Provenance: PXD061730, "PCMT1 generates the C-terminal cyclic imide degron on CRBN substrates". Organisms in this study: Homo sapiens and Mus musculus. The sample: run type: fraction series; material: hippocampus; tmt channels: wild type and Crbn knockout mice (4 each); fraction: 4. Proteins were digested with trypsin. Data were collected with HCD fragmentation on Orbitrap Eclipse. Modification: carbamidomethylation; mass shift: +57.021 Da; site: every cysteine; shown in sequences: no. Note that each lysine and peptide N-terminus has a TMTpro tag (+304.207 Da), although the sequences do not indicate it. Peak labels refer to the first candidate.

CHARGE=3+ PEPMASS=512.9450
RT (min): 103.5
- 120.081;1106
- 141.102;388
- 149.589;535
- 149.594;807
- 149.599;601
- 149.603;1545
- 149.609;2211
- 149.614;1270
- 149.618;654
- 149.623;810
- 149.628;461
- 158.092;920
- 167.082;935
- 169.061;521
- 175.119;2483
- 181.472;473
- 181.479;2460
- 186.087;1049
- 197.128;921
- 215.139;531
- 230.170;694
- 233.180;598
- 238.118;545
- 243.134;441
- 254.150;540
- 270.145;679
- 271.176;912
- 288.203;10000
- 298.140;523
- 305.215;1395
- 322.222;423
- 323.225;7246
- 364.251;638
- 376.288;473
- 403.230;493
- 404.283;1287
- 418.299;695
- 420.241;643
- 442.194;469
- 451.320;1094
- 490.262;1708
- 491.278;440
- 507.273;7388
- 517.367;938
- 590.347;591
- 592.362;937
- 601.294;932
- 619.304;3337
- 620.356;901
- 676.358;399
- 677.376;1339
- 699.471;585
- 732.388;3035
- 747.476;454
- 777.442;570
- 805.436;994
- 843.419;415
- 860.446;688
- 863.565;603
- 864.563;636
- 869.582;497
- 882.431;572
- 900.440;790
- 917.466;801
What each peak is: {"y1": 175.12, "y2": 288.20, "y3": 403.23, "y4": 490.26, "y5": 619.30, "y6": 732.39, "y7": 860.45, "y8": 917.47, "b1": 420.24, "b2": 507.27, "b3": 620.36, "b4": 677.38, "b5": 805.44, "y1-NH3": 158.09, "y2-NH3": 271.18, "y5-H2O": 601.29, "y7-NH3": 843.42, "y8-NH3": 900.44, "a3": 592.36, "a5": 777.44, "int GQ": 186.09, "int LE-CO": 215.14, "int LE": 243.13, "tag ion": 305.22}
Putative IDs:
1. DSIGQLESDLR | 0.99
Formula: C58[13C]7H110N16[15N]2O24 | Calculated monoisotopic mass: 1535.8116 Da | Precursor mass error: +1.0 ppm | Organism: Mus musculus | Specificity: one end was not made by the enzyme | Order taken from the database: none